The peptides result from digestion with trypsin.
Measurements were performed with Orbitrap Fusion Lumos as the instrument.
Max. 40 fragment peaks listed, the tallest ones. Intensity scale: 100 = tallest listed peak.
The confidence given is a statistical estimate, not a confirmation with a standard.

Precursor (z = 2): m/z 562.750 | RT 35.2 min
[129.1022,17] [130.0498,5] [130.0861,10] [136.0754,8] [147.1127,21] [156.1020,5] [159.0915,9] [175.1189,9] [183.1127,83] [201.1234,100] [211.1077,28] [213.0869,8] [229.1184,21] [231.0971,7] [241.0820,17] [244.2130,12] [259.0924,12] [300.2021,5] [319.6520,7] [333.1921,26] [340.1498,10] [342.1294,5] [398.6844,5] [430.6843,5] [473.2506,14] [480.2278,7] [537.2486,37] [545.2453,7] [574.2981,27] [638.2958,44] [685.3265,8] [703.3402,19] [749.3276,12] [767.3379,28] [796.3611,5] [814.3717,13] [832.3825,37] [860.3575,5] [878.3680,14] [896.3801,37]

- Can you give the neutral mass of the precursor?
  The expression (m/z − 1.00728) × 2 evaluates to 1123.485 Da.

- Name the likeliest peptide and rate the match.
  {"EVEETGM(+15.99)WK": "secure"}

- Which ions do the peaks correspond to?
  129.10 y(1)-H2O
130.09 y(1)-NH3
147.11 y(1)
159.09 W immonium
201.12 a(2)
211.11 b(2)-H2O
213.09 int ET-H2O
229.12 b(2)
231.10 int ET
241.08 int EE-H2O
259.09 int EE
319.65 y(5)++
333.19 y(2)
340.15 b(3)-H2O
473.25 y(4)-CH4SO
480.23 y(3)
537.25 y(4)
574.30 y(5)-CH4SO
638.30 y(5)
703.34 y(6)-CH4SO
749.33 y(6)-H2O
767.34 y(6)
832.38 y(7)-CH4SO
878.37 y(7)-H2O
896.38 y(7)

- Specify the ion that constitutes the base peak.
  The peak at m/z 201.1234 is a(2): the first 2 residues (EV), charge 1+, minus CO.

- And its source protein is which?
  glycine--tRNA ligase (EHI_073460, C4LXL0), residues 429 to 437.